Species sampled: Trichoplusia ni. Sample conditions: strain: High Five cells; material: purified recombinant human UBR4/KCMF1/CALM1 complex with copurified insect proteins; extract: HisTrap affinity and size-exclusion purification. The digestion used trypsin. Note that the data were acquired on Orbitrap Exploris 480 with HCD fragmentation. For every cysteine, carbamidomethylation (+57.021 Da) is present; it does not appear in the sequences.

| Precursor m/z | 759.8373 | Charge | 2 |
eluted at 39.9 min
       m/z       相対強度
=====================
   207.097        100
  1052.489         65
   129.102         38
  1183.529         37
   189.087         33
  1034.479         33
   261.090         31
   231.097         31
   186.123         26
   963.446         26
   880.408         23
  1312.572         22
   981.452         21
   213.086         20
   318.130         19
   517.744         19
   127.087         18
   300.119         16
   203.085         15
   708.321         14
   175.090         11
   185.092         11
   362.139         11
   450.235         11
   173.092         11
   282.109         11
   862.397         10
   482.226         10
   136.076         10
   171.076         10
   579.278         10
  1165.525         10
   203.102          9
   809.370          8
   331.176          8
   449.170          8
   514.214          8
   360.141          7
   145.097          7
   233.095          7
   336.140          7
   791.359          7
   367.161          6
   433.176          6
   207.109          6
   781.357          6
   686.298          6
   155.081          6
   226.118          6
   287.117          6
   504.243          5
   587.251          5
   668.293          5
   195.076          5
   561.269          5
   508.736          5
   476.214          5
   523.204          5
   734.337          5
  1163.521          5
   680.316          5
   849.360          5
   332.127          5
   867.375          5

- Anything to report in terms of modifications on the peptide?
  No, none.

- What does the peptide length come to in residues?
  Residue count: 14.

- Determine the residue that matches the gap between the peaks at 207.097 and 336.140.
  The difference is 129.043, which corresponds to glutamate (E), residue mass 129.043.

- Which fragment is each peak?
  207.097 y2 +TS; 336.140 y3 +E; 186.123 b2 +GK; 450.235 b4 +YT; 579.278 b5 +E; 708.321 b6 +E; 809.370 b7 +T; 880.408 b8 +A; 981.452 b9 +T; 1052.489 b10 +A; 1183.529 b11 +M; 1312.572 b12 +E; 189.087 y2-H2O; 318.130 y3-H2O; 449.170 y4-H2O; 331.176 b3-H2O; 561.269 b5-H2O; 791.359 b7-H2O; 862.397 b8-H2O; 963.446 b9-H2O; 482.226 b9-H2O^2; 1034.479 b10-H2O; 517.744 b10-H2O^2; 1165.525 b11-H2O; 145.097 internal TA-CO; 155.081 internal TA-H2O; 173.092 internal TA; 175.090 internal AM-CO; 203.085 internal AM; 203.102 internal TE-CO; 213.086 internal TE-H2O; 231.097 internal TE; 233.095 internal ME-CO; 261.090 internal ME; 332.127 internal AME; 360.141 internal TEE; 362.139 internal MET; 433.176 internal TAME; 523.204 internal YTEE; 136.076 imm. Y

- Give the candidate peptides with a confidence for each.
  GKYTEETATAMETS
Match confidence: very strong

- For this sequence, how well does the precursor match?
  We calculate m/z 759.8351, so the error is +3.0 ppm.

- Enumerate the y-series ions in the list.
  y2 and y3.

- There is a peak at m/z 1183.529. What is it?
  m/z 1183.529: b11, the first 11 residues (GKYTEETATAM), charge 1+.

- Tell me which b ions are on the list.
  b2, b4, b5, b6, b7, b8, b9, b10, b11 and b12.